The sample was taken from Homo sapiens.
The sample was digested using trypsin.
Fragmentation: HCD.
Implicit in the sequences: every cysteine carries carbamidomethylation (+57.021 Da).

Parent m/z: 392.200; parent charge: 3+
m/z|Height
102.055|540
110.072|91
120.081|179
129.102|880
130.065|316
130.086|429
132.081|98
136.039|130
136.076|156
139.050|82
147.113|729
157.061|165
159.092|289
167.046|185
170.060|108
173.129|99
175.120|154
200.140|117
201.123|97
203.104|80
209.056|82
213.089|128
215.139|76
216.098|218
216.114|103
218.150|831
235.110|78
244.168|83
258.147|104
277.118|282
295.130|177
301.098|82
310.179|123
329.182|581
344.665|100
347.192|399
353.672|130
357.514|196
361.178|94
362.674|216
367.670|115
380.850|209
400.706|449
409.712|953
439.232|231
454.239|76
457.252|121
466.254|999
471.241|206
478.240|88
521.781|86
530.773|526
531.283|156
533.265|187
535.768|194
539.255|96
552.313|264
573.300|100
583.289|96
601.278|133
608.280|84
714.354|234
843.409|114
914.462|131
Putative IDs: {"NEIREWEAK": "90%"}
Mods: none; Elemental formula: C51H79N15O17; Calculated mass: 1173.5778 Da; Intensity explained: 56%; Bond coverage: 6 of 8; Residues whose order the peaks leave open: R4-W6
What each peak is:
ion	m/z
y1	147.113
y2	218.150
y3	347.192
y6^2	409.712
y7^2	466.254
y8^2	530.773
y1-H2O	129.102
y1-NH3	130.086
y2-H2O	200.140
y2-NH3	201.123
y6-H2O^2	400.706
y7-H2O^2	457.252
a2	216.098
a3	329.182
internal REWE	601.278
immonium E	102.055
immonium W	159.092